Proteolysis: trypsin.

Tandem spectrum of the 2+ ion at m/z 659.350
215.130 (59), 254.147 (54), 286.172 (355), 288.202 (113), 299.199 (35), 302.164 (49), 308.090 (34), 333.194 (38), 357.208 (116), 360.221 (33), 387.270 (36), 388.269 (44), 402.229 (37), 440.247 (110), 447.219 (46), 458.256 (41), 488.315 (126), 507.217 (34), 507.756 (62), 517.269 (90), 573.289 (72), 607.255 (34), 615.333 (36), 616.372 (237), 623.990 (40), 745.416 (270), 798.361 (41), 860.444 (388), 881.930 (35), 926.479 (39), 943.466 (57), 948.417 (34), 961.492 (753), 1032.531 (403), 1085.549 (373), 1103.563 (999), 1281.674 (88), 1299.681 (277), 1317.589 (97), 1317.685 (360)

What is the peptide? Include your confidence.
#1 TLAATDEQTVLR	99%

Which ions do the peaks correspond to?
m/z 286.17: b3
m/z 288.20: y2
m/z 357.21: b4
m/z 387.27: y3
m/z 440.25: b5-H2O
m/z 458.26: b5
m/z 488.32: y4
m/z 507.76: y9-H2O 2+
m/z 573.29: b6
m/z 616.37: y5
m/z 745.42: y6
m/z 860.44: y7
m/z 943.47: y8-H2O
m/z 961.49: y8
m/z 1032.53: y9
m/z 1085.55: y10-H2O
m/z 1103.56: y10
m/z 1317.69: parent

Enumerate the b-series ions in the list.
b3, b4, b5 and b6.

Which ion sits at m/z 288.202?
The peak at m/z 288.202 is assigned to y2, which represents the last 2 residues (LR), charge 1+.

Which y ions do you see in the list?
y2, y3, y4, y5, y6, y7, y8, y9 and y10.